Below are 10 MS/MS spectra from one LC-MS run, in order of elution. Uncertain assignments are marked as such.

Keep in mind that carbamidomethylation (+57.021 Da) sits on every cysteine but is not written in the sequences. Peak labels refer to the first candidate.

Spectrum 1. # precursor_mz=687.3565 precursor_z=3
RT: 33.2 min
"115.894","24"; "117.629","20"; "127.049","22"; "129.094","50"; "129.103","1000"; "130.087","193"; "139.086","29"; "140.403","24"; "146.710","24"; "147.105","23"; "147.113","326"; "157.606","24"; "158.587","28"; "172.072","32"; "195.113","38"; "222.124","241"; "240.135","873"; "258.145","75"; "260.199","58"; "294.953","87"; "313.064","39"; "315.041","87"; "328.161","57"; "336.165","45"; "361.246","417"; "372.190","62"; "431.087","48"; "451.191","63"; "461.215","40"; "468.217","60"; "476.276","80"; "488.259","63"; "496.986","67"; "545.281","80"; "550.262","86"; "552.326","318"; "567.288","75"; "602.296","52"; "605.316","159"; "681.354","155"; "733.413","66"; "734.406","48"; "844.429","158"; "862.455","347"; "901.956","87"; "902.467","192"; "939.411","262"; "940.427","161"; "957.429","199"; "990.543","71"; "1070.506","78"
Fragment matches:
- 147.113: y1
- 260.199: y2
- 361.246: y3
- 476.276: y4
- 605.316: y5
- 733.413: y6
- 862.455: y7
- 990.543: y8
- 552.326: y9^2+
- 901.956: y15^2+
- 258.145: b2
- 372.190: b3
- 957.429: b8
- 1070.506: b9
- 129.103: y1-H2O
- 130.087: y1-NH3
- 844.429: y7-H2O
- 240.135: b2-H2O
- 468.217: b4-H2O
- 567.288: b5-H2O
- 939.411: b8-H2O
- 681.354: parent-H2O^3+
- 328.161: int NNV
Match: EKNNVEQDLKEKEDTIK
Posterior probability: 99%
Theoretical neutral mass: 2059.0433 Da
Explained intensity: 75%
Protein's organism: Homo sapiens

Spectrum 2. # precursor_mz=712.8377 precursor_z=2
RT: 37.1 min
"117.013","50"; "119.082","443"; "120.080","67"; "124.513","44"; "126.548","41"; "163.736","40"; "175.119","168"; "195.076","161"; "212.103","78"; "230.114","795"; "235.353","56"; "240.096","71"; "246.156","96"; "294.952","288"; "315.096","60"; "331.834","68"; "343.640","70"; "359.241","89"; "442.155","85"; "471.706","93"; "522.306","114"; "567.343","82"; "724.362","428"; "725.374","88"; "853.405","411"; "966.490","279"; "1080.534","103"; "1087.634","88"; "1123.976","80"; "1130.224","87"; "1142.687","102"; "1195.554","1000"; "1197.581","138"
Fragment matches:
- 175.119: y1
- 246.156: y2
- 359.241: y3
- 522.306: y4
- 724.362: y6
- 853.405: y7
- 966.490: y8
- 1080.534: y9
- 1195.554: y10
- 230.114: b2
- 212.103: b2-H2O
- 442.155: b4-NH3
Match: TQN[Deamidated]NLESDYLAR
Posterior probability: 95%
Alternatives: TQNN[Deamidated]LESDYLAR, 5%
Too few site-determining ions to place the modification firmly.
Theoretical neutral mass: 1423.6579 Da
Explained intensity: 62%
Protein's organism: Homo sapiens

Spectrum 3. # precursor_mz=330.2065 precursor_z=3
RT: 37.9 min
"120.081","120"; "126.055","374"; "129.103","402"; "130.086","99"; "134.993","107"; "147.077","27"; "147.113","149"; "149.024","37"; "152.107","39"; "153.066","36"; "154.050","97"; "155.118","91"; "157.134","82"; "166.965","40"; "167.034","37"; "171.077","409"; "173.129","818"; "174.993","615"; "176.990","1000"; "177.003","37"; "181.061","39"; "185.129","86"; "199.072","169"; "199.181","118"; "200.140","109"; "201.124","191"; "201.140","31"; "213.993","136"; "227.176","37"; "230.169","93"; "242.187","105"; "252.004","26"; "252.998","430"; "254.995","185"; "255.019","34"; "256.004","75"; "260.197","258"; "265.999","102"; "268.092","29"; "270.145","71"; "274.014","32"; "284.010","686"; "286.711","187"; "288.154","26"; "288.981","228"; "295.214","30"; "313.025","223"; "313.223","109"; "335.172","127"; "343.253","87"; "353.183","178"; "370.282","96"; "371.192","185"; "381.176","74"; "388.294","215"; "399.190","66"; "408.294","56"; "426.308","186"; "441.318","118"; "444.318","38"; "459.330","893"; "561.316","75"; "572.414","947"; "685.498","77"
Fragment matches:
- 147.113: y1
- 260.197: y2
- 388.294: y3
- 459.330: y4
- 230.169: y4^2+
- 572.414: y5
- 286.711: y5^2+
- 685.498: y6
- 343.253: y6^2+
- 129.103: y1-H2O
- 130.086: y1-NH3
- 242.187: y2-H2O
- 370.282: y3-H2O
- 441.318: y4-H2O
- 199.072: b2-H2O
- 399.190: b4-H2O
- 270.145: int SSI-H2O
- 288.154: int SSI
- 313.223: int LAK
- 426.308: int ILAK
Match: ESSILAKLK
Posterior probability: 99%
Theoretical neutral mass: 987.5964 Da
Explained intensity: 37%

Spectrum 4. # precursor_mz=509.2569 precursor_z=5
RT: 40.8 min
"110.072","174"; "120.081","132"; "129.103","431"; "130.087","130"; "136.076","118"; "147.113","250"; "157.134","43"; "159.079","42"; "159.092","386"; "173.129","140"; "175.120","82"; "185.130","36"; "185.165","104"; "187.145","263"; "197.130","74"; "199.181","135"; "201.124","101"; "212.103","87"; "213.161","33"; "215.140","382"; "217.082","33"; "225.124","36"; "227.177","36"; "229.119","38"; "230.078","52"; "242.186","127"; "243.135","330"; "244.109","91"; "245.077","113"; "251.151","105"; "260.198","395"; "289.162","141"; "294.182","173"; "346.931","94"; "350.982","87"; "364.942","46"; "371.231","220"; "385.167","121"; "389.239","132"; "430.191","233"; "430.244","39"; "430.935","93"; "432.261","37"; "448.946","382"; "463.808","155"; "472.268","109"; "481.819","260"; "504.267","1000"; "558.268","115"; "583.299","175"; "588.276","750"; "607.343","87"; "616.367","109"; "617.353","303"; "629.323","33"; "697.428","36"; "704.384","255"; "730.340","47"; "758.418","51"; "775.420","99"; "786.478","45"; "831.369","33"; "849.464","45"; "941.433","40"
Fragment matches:
- 147.113: y1
- 260.198: y2
- 389.239: y3
- 504.267: y4
- 617.353: y5
- 704.384: y6
- 775.420: y7
- 243.135: b2
- 849.464: b7
- 129.103: y1-H2O
- 130.087: y1-NH3
- 242.186: y2-H2O
- 371.231: y3-H2O
- 225.124: b2-H2O
- 215.140: a2
- 110.072: immonium H
Match: IEIKPMHPNNSHHTMASLDELK
Posterior probability: 90%
Theoretical neutral mass: 2541.2468 Da
Explained intensity: 43%
Protein's organism: Homo sapiens

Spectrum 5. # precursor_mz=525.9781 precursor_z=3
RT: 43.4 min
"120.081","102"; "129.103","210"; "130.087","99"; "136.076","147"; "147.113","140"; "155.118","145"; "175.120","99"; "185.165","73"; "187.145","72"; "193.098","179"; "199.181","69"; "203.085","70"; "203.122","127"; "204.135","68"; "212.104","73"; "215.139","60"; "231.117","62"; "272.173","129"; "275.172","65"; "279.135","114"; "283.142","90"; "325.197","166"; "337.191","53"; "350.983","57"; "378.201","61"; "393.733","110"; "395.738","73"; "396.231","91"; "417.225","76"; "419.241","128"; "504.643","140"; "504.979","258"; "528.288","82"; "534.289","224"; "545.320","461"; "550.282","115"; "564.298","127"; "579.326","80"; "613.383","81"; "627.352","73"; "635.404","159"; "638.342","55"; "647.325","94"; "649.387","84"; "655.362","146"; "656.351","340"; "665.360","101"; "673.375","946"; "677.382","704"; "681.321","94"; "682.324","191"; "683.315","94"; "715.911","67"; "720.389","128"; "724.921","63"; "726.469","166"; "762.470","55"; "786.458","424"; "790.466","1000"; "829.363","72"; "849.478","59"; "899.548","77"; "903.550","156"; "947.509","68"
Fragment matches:
- 147.113: y1
- 204.135: y2
- 275.172: y3
- 545.320: y5
- 673.375: y6
- 337.191: y6^2+
- 786.458: y7
- 393.733: y7^2+
- 899.548: y8
- 417.225: b3
- 564.298: b4
- 677.382: b5
- 790.466: b6
- 395.738: b6^2+
- 903.550: b7
- 129.103: y1-H2O
- 130.087: y1-NH3
- 528.288: y5-NH3
- 656.351: y6-NH3
- 613.383: b5-CH4SO
- 726.469: b6-CH4SO
- 649.387: a5
- 762.470: a6
- 504.643: parent-CH4SO^3+
- 120.081: immonium F
Match: M[Oxidation]IRFILIQNRAGK
Posterior probability: 99%
Theoretical neutral mass: 1574.9079 Da
Explained intensity: 58%
Protein's organism: Homo sapiens

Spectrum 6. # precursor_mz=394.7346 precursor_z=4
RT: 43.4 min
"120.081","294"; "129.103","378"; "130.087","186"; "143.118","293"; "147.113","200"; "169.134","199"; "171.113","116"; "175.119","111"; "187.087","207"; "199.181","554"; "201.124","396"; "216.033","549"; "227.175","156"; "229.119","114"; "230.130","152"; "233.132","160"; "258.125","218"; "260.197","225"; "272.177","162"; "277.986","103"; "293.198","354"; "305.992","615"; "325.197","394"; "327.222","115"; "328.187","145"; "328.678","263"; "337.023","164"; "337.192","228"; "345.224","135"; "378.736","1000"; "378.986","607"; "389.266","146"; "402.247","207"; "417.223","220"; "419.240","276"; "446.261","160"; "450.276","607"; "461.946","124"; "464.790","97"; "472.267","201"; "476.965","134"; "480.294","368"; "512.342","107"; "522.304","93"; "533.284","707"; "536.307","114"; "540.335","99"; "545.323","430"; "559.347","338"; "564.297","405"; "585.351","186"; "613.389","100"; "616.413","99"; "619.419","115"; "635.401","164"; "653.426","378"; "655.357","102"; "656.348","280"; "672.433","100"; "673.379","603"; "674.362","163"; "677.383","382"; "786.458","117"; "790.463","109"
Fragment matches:
- 147.113: y1
- 545.323: y5
- 673.379: y6
- 337.192: y6^2+
- 786.458: y7
- 450.276: y8^2+
- 476.965: y12^3+
- 417.223: b3
- 564.297: b4
- 677.383: b5
- 790.463: b6
- 129.103: y1-H2O
- 130.087: y1-NH3
- 656.348: y6-NH3
- 328.678: y6-NH3^2+
- 233.132: a2
- 378.736: parent-CH4SO^4+
- 120.081: immonium F
- 378.986: parent-CH4SO^4+ iso1
Match: M[Oxidation]IRFILIQNRAGK
Posterior probability: 99%
Theoretical neutral mass: 1574.9079 Da
Explained intensity: 40%
Protein's organism: Homo sapiens

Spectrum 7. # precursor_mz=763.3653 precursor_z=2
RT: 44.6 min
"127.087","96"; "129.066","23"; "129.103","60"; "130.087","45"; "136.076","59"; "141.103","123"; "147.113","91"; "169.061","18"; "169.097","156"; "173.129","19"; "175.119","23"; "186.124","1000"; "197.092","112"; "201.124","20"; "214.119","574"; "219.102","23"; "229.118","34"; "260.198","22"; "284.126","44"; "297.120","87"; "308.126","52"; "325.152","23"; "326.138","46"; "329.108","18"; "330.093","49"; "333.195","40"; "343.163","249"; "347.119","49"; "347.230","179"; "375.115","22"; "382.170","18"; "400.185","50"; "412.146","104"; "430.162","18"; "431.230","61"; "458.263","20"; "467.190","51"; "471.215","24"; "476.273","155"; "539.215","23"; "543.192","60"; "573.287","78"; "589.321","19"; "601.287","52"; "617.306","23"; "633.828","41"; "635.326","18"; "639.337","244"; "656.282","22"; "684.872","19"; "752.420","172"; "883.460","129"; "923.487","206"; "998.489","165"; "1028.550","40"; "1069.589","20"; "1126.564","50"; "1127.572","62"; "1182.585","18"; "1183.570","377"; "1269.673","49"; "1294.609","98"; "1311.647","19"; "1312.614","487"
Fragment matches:
- 147.113: y1
- 260.198: y2
- 347.230: y3
- 476.273: y4
- 639.337: y5
- 752.420: y6
- 883.460: y7
- 998.489: y8
- 1183.570: y10
- 1312.614: y11
- 214.119: b2
- 343.163: b3
- 400.185: b4
- 129.103: y1-H2O
- 130.087: y1-NH3
- 458.263: y4-H2O
- 1294.609: y11-H2O
- 197.092: b2-NH3
- 325.152: b3-H2O
- 326.138: b3-NH3
- 382.170: b4-H2O
- 186.124: a2
- 173.129: int SL-CO
- 201.124: int SL
- 229.118: int VE
- 136.076: immonium Y
Match: NVEGQDMLYQ[Deamidated]SLK
Posterior probability: 99%
Theoretical neutral mass: 1524.7130 Da
Explained intensity: 70%

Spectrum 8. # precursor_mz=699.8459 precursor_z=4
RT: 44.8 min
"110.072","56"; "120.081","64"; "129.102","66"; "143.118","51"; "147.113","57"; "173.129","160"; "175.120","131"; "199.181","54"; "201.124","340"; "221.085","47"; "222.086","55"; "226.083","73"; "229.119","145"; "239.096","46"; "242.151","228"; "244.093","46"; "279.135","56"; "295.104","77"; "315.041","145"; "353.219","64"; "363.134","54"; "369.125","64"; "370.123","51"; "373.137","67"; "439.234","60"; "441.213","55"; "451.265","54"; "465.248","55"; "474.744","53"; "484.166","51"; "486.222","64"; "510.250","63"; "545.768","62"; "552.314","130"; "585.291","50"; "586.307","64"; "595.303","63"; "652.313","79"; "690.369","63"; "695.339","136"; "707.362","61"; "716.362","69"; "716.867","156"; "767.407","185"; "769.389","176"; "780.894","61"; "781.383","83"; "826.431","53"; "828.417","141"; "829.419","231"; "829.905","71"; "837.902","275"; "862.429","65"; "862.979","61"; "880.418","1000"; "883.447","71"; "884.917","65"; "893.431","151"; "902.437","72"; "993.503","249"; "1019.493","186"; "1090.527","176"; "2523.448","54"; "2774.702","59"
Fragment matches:
- 175.120: y1
- 451.265: y3
- 552.314: y4
- 767.407: y7
- 1019.493: y9
- 510.250: y9^2+
- 1090.527: y10
- 545.768: y10^2+
- 595.303: y11^2+
- 716.362: y13^2+
- 780.894: y14^2+
- 837.902: y15^2+
- 229.119: b2
- 465.248: b4
- 695.339: b6
- 880.418: b8
- 993.503: b9
- 707.362: y13-H2O^2+
- 893.431: y16-NH3^2+
- 201.124: a2
- 226.083: int NE-H2O
- 242.151: int QL
- 244.093: int NE
- 373.137: int NEE
- 486.222: int NEEI
- 110.072: immonium H
- 716.867: y13^2+ iso1
Match: DLVHTEGQLQNEEIVAHDGSATYLR isolated at M+1
Posterior probability: 85%
Theoretical neutral mass: 2794.3522 Da
Explained intensity: 61%
Protein's organism: Homo sapiens

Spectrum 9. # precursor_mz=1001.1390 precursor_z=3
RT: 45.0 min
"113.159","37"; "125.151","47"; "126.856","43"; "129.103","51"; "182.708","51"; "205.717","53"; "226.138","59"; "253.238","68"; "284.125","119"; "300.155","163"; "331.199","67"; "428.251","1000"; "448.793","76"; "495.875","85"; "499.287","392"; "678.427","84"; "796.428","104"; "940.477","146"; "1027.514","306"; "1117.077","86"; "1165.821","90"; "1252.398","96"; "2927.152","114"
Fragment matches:
- 331.199: y3
- 428.251: y4
- 499.287: y5
- 796.428: y8
- 940.477: y10
- 1027.514: y11
- 129.103: y1-H2O
- 284.125: int PGE
Match: LIDLEDSADVGDQPGEVGYSGSPAEAPPSK isolated at M+1
Posterior probability: 60%

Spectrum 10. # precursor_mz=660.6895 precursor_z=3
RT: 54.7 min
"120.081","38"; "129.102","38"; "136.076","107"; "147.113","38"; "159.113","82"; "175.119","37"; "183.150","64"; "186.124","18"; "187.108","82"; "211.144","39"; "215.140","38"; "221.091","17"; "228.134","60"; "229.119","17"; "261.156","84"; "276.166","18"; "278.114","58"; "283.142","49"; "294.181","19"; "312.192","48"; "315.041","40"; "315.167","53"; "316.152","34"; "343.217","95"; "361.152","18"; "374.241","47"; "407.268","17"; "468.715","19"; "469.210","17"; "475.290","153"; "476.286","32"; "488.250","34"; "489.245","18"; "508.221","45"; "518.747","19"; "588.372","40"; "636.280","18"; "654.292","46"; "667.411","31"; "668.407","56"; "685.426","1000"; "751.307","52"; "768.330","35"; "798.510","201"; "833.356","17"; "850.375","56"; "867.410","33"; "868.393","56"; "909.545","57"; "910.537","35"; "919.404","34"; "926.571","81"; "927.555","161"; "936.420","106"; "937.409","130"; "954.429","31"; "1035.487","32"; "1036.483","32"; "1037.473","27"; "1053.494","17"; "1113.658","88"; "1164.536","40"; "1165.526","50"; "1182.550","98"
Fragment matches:
- 147.113: y1
- 261.156: y2
- 374.241: y3
- 475.290: y4
- 588.372: y5
- 685.426: y6
- 343.217: y6^2+
- 798.510: y7
- 927.555: y8
- 1113.658: y10
- 221.091: b2
- 278.114: b3
- 654.292: b6
- 768.330: b7
- 867.410: b8
- 954.429: b9
- 1053.494: b10
- 1182.550: b11
- 129.102: y1-H2O
- 667.411: y6-H2O
- 668.407: y6-NH3
- 909.545: y8-H2O
- 910.537: y8-NH3
- 361.152: b4-H2O
- 508.221: b5-H2O
- 636.280: b6-H2O
- 751.307: b7-NH3
- 850.375: b8-NH3
- 936.420: b9-H2O
- 937.409: b9-NH3
- 1035.487: b10-H2O
- 1036.483: b10-NH3
- 1164.536: b11-H2O
- 1165.526: b11-NH3
- 159.113: int VS-CO
- 183.150: int LP-CO
- 187.108: int VS
- 211.144: int LP
- 215.140: int IT
- 228.134: int LN
- 229.119: int VQ[Deamidated]
- 294.181: int PIT-H2O
- 312.192: int PIT
- 316.152: int SVQ[Deamidated]
- 489.245: int FQNV
- 120.081: immonium F
- 136.076: immonium Y
Match: YGGTFQNVSVQ[Deamidated]LPITLNK
Posterior probability: 99%
Theoretical neutral mass: 1979.0364 Da
Explained intensity: 87%
Protein's organism: Homo sapiens

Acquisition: Biological source: Homo sapiens. Digestion: trypsin. Fragmented by HCD.